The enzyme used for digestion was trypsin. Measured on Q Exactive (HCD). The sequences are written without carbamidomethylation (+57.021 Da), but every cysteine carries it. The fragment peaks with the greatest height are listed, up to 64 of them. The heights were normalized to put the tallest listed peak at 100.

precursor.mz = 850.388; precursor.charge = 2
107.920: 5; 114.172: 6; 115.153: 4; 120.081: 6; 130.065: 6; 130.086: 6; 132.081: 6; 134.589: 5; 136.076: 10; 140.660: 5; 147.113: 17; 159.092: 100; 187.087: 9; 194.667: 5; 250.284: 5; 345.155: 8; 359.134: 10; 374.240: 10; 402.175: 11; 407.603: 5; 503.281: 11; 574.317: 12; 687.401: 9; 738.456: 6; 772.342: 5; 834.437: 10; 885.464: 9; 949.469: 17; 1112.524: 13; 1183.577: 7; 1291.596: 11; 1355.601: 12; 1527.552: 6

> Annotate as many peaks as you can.
130.086: y1-NH3; 136.076: Y immonium; 147.113: y1; 159.092: W immonium; 345.155: b3; 359.134: int(WGD); 374.240: y3; 402.175: b4; 503.281: y4; 574.317: y5; 687.401: y6; 834.437: y7; 885.464: y8-CH4SO; 949.469: y8; 1112.524: y9; 1355.601: y12

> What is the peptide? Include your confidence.
SAWGDAYDM[Oxidation]LAEQVK [very strong, 99%]

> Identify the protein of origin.
Anaerobic nitrite reductase GLB0 (GLB0, Q9M630), residues 154 to 168.

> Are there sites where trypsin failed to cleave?
The peptide contains none.